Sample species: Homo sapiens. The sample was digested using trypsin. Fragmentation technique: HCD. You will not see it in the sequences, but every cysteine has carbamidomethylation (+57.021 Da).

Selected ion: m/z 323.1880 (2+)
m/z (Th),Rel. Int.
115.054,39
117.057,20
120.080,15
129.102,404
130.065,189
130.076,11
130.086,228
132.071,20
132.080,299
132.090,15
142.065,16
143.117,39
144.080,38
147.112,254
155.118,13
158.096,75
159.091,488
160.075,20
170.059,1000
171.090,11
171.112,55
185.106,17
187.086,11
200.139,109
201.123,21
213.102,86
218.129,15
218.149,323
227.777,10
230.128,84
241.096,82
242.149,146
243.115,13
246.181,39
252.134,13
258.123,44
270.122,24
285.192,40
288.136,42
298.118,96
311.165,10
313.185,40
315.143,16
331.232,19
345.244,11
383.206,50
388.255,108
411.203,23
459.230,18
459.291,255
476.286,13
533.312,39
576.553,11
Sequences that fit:
* WAGIAK, 98%
Chemical formula: C31H48N8O7 | Calculated mass: 644.3646 Da | Precursor error: -4.9 ppm | Measured neutral mass: 644.361 Da | Order not fixed by the main ion series: none
Marked peaks: 129.102 is y1-18 | 130.086 is y1-17 | 147.112 is y1 | 159.091 is Imm-W | 200.139 is y2-18 | 201.123 is y2-17 | 218.149 is y2 | 230.128 is a2 | 242.149 is int AGI | 258.123 is b2 | 313.185 is int AGIA | 315.143 is b3 | 331.232 is y3 | 388.255 is y4 | 459.291 is y5